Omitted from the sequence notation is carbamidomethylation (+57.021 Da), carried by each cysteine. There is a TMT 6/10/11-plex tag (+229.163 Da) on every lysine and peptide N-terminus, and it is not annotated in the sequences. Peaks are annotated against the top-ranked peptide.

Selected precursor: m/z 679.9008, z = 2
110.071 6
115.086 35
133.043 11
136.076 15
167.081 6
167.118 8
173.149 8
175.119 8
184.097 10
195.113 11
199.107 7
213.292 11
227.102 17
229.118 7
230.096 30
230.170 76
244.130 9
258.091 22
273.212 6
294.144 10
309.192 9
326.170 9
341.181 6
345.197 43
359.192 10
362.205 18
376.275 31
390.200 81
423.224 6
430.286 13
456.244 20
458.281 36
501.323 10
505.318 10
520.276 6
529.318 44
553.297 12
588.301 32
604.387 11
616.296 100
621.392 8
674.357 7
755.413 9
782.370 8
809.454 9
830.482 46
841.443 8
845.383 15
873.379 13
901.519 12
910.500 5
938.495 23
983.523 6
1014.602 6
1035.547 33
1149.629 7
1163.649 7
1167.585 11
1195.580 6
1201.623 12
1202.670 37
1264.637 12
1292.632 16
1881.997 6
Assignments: 376.28 = y1, 505.32 = y2, 604.39 = y3, 830.48 = y5, 901.52 = y6, 1014.60 = y7, 345.20 = b1, 458.28 = b2, 529.32 = b3, 755.41 = b5, 983.52 = b7, 430.29 = a2, 501.32 = a3, 326.17 = int PEV, 230.17 = cleaved tag
Assignment: DLAPEVEK [confident]
Calculated monoisotopic mass: 1357.7859 Da
Residues whose order the peaks leave open: P4-E5

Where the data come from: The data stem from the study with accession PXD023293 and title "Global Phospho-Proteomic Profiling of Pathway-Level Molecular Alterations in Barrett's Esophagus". The sample originates from Homo sapiens. Conditions of this sample: material: esophageal biopsy; multiplexed: Barrett's esophagus, paired adjacent normal and non-Barrett's control biopsies. Enzymatic digestion was performed using trypsin. The mass spectrometer used for acquisition was Q Exactive HF-X. The software merged each recognised isotope cluster into one peak at charge 1.